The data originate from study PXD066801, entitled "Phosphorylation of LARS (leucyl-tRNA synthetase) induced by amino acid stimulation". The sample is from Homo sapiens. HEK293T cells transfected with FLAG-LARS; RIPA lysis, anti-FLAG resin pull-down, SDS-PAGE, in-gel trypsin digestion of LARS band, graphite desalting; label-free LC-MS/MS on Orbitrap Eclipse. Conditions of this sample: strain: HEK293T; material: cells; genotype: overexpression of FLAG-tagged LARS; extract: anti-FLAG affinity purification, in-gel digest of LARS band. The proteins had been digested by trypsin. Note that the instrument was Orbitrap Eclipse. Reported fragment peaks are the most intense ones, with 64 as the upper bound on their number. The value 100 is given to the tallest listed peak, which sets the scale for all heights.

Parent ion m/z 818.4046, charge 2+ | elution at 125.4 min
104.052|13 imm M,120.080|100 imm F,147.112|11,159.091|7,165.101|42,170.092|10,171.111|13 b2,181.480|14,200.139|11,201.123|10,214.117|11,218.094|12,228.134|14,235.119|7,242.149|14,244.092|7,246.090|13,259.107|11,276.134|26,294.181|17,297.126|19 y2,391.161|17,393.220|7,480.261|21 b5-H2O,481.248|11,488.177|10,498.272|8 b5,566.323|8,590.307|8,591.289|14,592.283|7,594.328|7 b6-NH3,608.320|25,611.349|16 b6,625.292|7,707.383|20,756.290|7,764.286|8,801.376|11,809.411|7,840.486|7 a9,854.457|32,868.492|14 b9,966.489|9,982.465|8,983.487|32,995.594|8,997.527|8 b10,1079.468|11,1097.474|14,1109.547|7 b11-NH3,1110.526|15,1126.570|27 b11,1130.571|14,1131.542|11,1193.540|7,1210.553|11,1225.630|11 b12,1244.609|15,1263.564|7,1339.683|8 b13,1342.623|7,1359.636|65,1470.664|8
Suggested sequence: LGVNNISGIEEVNMF
Confidence: high
Lower-ranked matches: none
Modifications: none | Formula: C71H114N18O24S | Calculated monoisotopic mass: 1634.7974 Da | Matched intensity: 29% | Cleavages seen: 8 of 14 | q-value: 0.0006 | Organism: Homo sapiens | Termini: one end was not made by the enzyme | Order not shown by the fragments: L1-G2, V3-N5, S7-I9, M14-F15